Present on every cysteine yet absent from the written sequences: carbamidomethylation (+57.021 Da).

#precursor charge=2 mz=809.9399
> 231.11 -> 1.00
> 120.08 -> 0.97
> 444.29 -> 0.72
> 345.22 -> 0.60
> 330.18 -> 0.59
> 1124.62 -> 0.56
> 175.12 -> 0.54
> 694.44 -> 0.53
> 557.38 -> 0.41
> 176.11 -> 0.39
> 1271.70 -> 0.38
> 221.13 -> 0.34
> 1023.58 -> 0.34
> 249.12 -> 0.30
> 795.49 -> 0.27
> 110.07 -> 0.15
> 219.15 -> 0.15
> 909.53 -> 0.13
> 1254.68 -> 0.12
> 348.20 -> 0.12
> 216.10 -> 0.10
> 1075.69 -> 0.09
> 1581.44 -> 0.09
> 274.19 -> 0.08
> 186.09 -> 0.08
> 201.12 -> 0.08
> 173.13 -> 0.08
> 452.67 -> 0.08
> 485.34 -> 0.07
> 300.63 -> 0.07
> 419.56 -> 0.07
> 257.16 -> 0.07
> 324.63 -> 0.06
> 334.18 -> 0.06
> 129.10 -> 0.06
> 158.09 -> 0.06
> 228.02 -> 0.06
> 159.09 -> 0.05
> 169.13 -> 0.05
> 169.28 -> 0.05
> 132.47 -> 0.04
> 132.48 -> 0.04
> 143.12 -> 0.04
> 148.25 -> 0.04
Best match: FTVFTNNTHIVAVR
Probability: 0.99
Elemental formula: C74H115N21O20; Calculated monoisotopic mass: 1617.8627 Da; Precursor error: +1.6 ppm; Matched intensity: 83%; Protein's organism: Homo sapiens
Peak assignments:
> 231.11 -> 1.00 [b2-H2O]
> 120.08 -> 0.97 [immonium F]
> 444.29 -> 0.72 [y4]
> 345.22 -> 0.60 [y3]
> 330.18 -> 0.59 [b3-H2O]
> 1124.62 -> 0.56 [y10]
> 175.12 -> 0.54 [y1]
> 694.44 -> 0.53 [y6]
> 557.38 -> 0.41 [y5]
> 176.11 -> 0.39 [unassigned]
> 1271.70 -> 0.38 [y11]
> 221.13 -> 0.34 [a2]
> 1023.58 -> 0.34 [y9]
> 249.12 -> 0.30 [b2]
> 795.49 -> 0.27 [y7]
> 110.07 -> 0.15 [immonium H]
> 219.15 -> 0.15 [unassigned]
> 909.53 -> 0.13 [y8]
> 1254.68 -> 0.12 [unassigned]
> 348.20 -> 0.12 [b3]
> 216.10 -> 0.10 [TN internal]
> 1075.69 -> 0.09 [unassigned]
> 1581.44 -> 0.09 [unassigned]
> 274.19 -> 0.08 [y2]
> 186.09 -> 0.08 [unassigned]
> 201.12 -> 0.08 [TV internal]
> 173.13 -> 0.08 [TV-CO internal]
> 452.67 -> 0.08 [unassigned]
> 485.34 -> 0.07 [unassigned]
> 300.63 -> 0.07 [unassigned]
> 419.56 -> 0.07 [unassigned]
> 257.16 -> 0.07 [y2-NH3]
> 324.63 -> 0.06 [unassigned]
> 334.18 -> 0.06 [unassigned]
> 129.10 -> 0.06 [unassigned]
> 158.09 -> 0.06 [y1-NH3]
> 228.02 -> 0.06 [unassigned]
> 159.09 -> 0.05 [unassigned]
> 169.13 -> 0.05 [unassigned]
> 169.28 -> 0.05 [unassigned]
> 132.47 -> 0.04 [unassigned]
> 132.48 -> 0.04 [unassigned]
> 143.12 -> 0.04 [unassigned]
> 148.25 -> 0.04 [unassigned]

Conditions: The specimen is from Homo sapiens. The fragmentation method was HCD.